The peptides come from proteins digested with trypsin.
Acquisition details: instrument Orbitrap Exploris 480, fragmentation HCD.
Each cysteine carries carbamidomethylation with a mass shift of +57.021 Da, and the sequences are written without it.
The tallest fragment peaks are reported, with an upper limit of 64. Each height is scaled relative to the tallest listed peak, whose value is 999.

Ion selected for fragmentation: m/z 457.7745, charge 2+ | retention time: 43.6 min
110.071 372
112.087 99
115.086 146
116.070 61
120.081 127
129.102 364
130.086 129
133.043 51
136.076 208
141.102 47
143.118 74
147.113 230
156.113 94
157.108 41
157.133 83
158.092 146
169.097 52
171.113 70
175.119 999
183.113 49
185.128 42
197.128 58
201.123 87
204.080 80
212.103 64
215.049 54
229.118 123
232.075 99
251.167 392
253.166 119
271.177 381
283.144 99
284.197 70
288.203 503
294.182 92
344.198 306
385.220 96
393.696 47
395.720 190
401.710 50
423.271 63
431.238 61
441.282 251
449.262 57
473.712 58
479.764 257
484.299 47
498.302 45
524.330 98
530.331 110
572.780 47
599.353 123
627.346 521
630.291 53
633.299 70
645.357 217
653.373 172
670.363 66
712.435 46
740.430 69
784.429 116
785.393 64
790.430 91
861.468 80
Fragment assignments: y1 +R (175.119), y2 +I (288.203), y4 +IE (530.331), y5 +D (645.357), b3 +IRD (385.220), b4 +I (498.302), b5 +E (627.346), b6 +I (740.430), y1-18 (157.108), y1-17 (158.092), y2-17 (271.177), y6-17 (784.429), b2-17 (253.166), a5 (599.353), a6 (712.435), p-17^2 (449.262), immonium R-17 (112.087)
Possible peptides:
#1 IRDIEIR (near certain, 98%)
Modifications: none | Elemental formula: C39H71N13O12 | Calculated mass: 913.5345 Da | Mass error: -0.1 ppm | Intensity explained: 40% | Bond coverage: 5 of 6 | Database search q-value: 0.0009